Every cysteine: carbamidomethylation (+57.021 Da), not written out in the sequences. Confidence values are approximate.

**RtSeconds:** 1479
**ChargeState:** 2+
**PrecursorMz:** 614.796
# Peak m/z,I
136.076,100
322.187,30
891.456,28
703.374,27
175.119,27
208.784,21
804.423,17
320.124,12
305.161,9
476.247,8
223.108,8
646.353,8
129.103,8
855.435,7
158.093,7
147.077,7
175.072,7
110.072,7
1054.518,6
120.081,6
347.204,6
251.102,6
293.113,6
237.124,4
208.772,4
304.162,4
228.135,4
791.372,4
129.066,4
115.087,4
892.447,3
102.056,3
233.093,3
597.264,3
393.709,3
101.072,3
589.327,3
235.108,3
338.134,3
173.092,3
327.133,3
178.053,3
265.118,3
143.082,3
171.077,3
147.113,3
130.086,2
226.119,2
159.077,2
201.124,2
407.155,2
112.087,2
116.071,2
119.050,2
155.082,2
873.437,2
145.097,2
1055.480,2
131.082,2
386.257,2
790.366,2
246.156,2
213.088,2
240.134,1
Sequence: SSYSTGGIETAR, 99%
Modifications: none; Share of listed intensity explained: 65%; Bond coverage: 10 of 11
Fragment annotation:
136.076,Imm-Y
891.456,y9
703.374,y7
175.119,y1
804.423,y8
320.124,b3-H2O
476.247,y4
223.108,int SY-CO
646.353,y6
158.093,y1-NH3
147.077,a2
175.072,b2
1054.518,y10
347.204,y3
251.102,int SY
228.135,int GGI
102.056,Imm-E
233.093,int SY-H2O
393.709,y8-H2O^2
589.327,y5
338.134,b3
173.092,int TA
159.077,int TG
407.155,b4-H2O
112.087,Imm-R-NH3
155.082,int TA-H2O
873.437,y9-H2O
145.097,int TA-CO
131.082,int TG-CO
246.156,y2

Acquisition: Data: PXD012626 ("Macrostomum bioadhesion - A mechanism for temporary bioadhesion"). Organism(s): Macrostomum lignano. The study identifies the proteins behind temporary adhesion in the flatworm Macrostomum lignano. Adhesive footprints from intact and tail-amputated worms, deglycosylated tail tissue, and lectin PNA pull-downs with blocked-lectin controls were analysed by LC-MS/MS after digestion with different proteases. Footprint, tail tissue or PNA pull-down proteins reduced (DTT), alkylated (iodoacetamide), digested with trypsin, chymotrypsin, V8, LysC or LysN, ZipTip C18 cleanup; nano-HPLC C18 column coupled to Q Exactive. The sample: strain: DV1; material: tail tissue; extract: deglycosylated. enzyme=trypsin. The measurements used Q Exactive as the mass spectrometer and HCD for fragmentation.